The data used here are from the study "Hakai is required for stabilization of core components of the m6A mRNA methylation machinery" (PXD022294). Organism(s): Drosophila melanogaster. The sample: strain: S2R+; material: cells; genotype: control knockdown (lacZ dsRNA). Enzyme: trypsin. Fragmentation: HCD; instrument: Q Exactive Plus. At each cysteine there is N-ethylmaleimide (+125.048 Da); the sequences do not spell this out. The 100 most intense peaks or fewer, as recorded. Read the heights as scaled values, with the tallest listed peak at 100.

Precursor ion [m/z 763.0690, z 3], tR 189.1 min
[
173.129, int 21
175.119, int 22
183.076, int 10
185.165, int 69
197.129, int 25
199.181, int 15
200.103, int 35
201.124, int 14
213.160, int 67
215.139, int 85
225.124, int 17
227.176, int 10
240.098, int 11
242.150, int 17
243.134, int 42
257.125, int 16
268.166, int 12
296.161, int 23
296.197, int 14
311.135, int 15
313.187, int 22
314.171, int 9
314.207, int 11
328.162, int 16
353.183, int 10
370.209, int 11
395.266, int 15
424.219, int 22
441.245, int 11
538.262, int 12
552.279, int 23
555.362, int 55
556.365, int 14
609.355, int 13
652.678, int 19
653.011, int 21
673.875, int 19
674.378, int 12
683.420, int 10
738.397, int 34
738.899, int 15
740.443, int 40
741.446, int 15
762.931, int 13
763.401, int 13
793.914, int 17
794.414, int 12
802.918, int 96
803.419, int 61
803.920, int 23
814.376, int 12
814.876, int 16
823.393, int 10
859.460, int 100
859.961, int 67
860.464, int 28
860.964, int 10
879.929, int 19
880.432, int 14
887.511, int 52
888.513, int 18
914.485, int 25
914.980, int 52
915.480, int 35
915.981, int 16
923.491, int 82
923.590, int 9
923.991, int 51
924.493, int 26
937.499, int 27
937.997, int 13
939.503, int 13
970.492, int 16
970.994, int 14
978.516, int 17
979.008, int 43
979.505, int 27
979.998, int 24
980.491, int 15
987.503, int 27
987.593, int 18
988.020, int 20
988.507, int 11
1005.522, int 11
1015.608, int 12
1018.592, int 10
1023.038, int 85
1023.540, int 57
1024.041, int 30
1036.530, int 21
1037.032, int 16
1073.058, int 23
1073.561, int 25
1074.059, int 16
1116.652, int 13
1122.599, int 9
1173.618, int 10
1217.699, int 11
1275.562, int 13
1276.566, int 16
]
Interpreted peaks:
y15++: 859.460
y14++: 802.918
a2: 215.139
y18++: 1023.038
y16++: 923.491
y15++ isotope: 859.961
y14++ isotope: 803.419
y18++ isotope: 1023.540
y5: 555.362
y8: 887.511
y16-NH3++: 914.980
y16++ isotope: 923.991
y17-NH3++: 979.008
b2: 243.134
y7: 740.443
y16-NH3++ isotope: 915.480
internal AQ: 200.103
y13++: 738.397
y18++ 2nd isotope: 1024.041
y15++ 2nd isotope: 860.464
y17-NH3++ isotope: 979.505
y16++ 2nd isotope: 924.493
y16-H2O++: 914.485
y14++ 2nd isotope: 803.920
b5-H2O: 552.279
b3-H2O: 296.161
b4-H2O: 424.219
y1: 175.119
internal LAQ: 313.187
y12++: 673.875
y8 isotope: 888.513
b2-H2O: 225.124
internal QI: 242.150
y14-H2O++: 793.914
y17-H2O++: 978.516
internal AQQ: 328.162
internal QQ: 257.125
y16-NH3++ 2nd isotope: 915.981
y7 isotope: 741.446
y13++ isotope: 738.899
y5 isotope: 556.365
y11++: 609.355
y10: 1116.652
y14-H2O++ isotope: 794.414
internal PLG: 268.166
y12++ isotope: 674.378
y9: 1015.608
internal QQI: 370.209
internal LAQQ: 441.245
y11: 1217.699
y6: 683.420
y15++ 3rd isotope: 860.964
b3: 314.171
Peptide candidates:
- ELAQQIEEETTKFGQPLGIR (prob. 0.99)
PTMs: none
Precursor error: -0.2 ppm
Matched intensity: 67%